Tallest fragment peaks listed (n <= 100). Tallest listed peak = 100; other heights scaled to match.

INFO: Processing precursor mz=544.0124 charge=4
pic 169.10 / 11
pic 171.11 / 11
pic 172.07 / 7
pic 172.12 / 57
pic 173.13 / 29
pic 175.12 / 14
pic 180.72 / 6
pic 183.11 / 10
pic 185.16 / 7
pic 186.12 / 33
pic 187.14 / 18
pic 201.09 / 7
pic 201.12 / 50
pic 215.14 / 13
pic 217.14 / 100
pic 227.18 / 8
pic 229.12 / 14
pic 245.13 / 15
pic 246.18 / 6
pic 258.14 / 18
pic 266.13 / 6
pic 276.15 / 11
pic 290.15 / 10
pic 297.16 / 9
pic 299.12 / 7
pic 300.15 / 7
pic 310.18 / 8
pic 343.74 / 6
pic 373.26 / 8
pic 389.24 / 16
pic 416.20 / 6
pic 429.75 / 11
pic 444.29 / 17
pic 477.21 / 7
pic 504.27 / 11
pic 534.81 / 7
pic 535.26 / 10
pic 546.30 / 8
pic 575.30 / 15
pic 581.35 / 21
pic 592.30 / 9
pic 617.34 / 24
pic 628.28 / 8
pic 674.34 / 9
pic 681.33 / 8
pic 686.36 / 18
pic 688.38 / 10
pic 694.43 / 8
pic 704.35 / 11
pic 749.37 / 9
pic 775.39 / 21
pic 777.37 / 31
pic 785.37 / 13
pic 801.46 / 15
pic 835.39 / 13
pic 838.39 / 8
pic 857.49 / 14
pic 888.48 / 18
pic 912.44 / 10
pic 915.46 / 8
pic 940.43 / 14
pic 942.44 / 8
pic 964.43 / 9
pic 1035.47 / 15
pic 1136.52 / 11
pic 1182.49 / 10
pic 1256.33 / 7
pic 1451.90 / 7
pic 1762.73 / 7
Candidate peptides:
#1 MLSSGKPAQHTAEMEADLEK | 99%
Modifications: none | Matched intensity: 33% | Bonds covered: 12 of 19 | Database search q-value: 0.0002 | Order not shown by the fragments: S3-K6, P7-H10, E19-K20
What each peak is:
217.14 a2
245.13 b2
258.14 y2-H2O
276.15 y2
297.16 int PAQ
300.15 int ADL
389.24 y3
504.27 y4
535.26 int PAQHT
575.30 y5
628.28 y11-H2O++
681.33 y19+++
704.35 y6
785.37 y14++
835.39 y7
912.44 y17-H2O++
940.43 b18-H2O++
964.43 y8
1035.47 y9
1136.52 y10

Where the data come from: The biological source of the sample is Dicentrarchus labrax. Conditions of this sample: material: liver; time: 85 days of feeding. Cleaved with trypsin. Mass spectrometer: Q Exactive.